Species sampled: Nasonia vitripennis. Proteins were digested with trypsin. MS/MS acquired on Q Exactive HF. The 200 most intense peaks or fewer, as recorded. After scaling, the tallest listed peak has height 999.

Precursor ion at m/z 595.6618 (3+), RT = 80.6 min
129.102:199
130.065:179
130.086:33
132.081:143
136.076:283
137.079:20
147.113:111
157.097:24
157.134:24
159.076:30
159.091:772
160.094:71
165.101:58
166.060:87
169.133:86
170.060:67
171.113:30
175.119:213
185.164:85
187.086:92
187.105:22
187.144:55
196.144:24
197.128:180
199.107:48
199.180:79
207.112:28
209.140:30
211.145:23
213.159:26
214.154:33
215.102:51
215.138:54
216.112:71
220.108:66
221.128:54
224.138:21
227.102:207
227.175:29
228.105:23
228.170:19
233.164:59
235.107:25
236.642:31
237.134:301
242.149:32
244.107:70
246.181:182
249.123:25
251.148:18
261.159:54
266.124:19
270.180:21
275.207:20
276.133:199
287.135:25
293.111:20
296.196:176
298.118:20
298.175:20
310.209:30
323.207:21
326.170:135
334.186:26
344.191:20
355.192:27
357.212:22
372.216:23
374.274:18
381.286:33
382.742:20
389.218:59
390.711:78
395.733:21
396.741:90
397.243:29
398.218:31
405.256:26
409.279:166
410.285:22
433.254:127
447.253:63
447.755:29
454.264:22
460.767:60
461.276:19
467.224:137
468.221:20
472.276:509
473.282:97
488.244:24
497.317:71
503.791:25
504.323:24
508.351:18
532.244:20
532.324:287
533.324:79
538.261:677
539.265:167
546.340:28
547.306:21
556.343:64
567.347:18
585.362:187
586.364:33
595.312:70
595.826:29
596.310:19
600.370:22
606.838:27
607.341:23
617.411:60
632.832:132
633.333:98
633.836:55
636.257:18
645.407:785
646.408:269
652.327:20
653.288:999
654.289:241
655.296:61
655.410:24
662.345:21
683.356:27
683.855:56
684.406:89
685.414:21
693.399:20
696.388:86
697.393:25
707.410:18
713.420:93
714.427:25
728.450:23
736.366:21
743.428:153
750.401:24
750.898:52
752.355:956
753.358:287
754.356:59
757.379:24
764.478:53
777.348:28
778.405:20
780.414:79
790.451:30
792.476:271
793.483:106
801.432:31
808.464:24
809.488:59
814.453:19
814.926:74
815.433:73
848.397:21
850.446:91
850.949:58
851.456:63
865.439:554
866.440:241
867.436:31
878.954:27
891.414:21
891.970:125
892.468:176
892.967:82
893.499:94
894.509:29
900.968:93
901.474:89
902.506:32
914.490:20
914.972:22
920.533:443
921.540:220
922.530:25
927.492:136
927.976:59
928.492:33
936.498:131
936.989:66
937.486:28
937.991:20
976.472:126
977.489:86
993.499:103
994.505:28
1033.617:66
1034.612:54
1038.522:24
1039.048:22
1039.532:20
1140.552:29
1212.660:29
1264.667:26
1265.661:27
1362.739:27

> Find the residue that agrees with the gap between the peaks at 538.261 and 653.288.
Observed 115.027, residue mass 115.027, matched to aspartate (D).

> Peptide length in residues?
15 residues.

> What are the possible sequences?
VHPVVLFQIVDAYER, probability 0.99

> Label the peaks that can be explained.
| m/z | ion |
|---|---|
| 136.08 | Y immonium |
| 137.08 | Y immonium iso1 |
| 169.13 | int PV-CO |
| 175.12 | y1 |
| 185.16 | int VL-CO |
| 197.13 | int PV |
| 207.11 | int AY-CO |
| 209.14 | a2 |
| 213.16 | int VL |
| 214.15 | int QI-CO |
| 215.10 | int VD |
| 233.16 | int LF-CO |
| 235.11 | int AY |
| 237.13 | b2 |
| 242.15 | int QI |
| 261.16 | int LF |
| 276.13 | int FQ |
| 287.14 | y2-NH3 |
| 293.11 | int YE |
| 296.20 | int PVV |
| 323.21 | b6²⁺ |
| 334.19 | b3 |
| 389.22 | int LFQ |
| 396.74 | b7²⁺ |
| 397.24 | b7²⁺ iso1 |
| 409.28 | int PVVL |
| 410.29 | int PVVL iso1 |
| 433.25 | b4 |
| 460.77 | b8²⁺ |
| 467.22 | y3 |
| 488.24 | y8-H2O²⁺ |
| 532.32 | b5 |
| 533.32 | b5 iso1 |
| 538.26 | y4 |
| 539.27 | y4 iso1 |
| 617.41 | a6 |
| 636.26 | y5-NH3 |
| 645.41 | b6 |
| 646.41 | b6 iso1 |
| 653.29 | y5 |
| 654.29 | y5 iso1 |
| 655.30 | y5 iso2 |
| 684.41 | int PVVLFQ |
| 685.41 | int PVVLFQ iso1 |
| 752.36 | y6 |
| 753.36 | y6 iso1 |
| 754.36 | y6 iso2 |
| 764.48 | a7 |
| 792.48 | b7 |
| 793.48 | b7 iso1 |
| 865.44 | y7 |
| 866.44 | y7 iso1 |
| 867.44 | y7 iso2 |
| 920.53 | b8 |
| 921.54 | b8 iso1 |
| 976.47 | y8-NH3 |
| 993.50 | y8 |
| 994.51 | y8 iso1 |
| 1033.62 | b9 |
| 1034.61 | b9 iso1 |

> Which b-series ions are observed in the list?
b2, b3, b4, b5, b6, b7, b8 and b9.

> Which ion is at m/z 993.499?
That peak, m/z 993.499, is y8: the last 8 residues (QIVDAYER), charge 1+.